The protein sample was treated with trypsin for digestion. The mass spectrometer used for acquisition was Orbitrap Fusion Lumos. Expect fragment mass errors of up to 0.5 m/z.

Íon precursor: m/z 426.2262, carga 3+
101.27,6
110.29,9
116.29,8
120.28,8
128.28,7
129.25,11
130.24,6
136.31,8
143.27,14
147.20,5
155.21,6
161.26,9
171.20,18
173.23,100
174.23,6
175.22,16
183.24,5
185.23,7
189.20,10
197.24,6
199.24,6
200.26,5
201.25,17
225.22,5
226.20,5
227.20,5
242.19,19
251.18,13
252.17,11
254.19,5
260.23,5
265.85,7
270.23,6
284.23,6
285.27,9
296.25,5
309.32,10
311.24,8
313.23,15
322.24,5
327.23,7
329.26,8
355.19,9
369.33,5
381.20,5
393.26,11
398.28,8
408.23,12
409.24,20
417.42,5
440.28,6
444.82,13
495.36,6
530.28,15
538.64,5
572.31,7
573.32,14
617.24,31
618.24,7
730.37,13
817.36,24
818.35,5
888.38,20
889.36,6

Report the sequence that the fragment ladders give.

Precursor m/z 426.2262 at 3+ works out to 1275.657 Da neutral mass.

The y ions, taken from the C-terminus, build up from water plus a proton (19.018):
y1 175.22: +156.20 = R
y2 322.24: +147.02 = F
y3 393.26: +71.02 = A
y4 530.28: +137.02 = H
y5 617.24: +86.96 = S
y6 730.37: +113.13 = L/I
y7 817.36: +86.99 = S
y8 888.38: +71.02 = A
Difference between MH+ and the last y ion: 388.28 = a gap (residues unknown)

Sequence with mass gaps: (388.28 Da)ASLSHAFR. L = Leu or Ile.

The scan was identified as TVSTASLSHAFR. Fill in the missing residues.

388.28 = TVST (calculated 388.196)
The peptide's calculated mass is 1275.657 Da.

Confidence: secure, 99%
Marked peaks: imm H (110.29) | a2 (173.23) | y1 (175.22) | b2 (201.25) | a3 (260.23) | y5²⁺ (309.32) | y2 (322.24) | y3 (393.26) | y7²⁺ (409.24) | y8²⁺ (444.82) | y9²⁺ (495.36) | y4 (530.28) | y5 (617.24) | y5 M+1 (618.24) | y6 (730.37) | y7 (817.36) | y7 M+1 (818.35) | y8 (888.38) | y8 M+1 (889.36)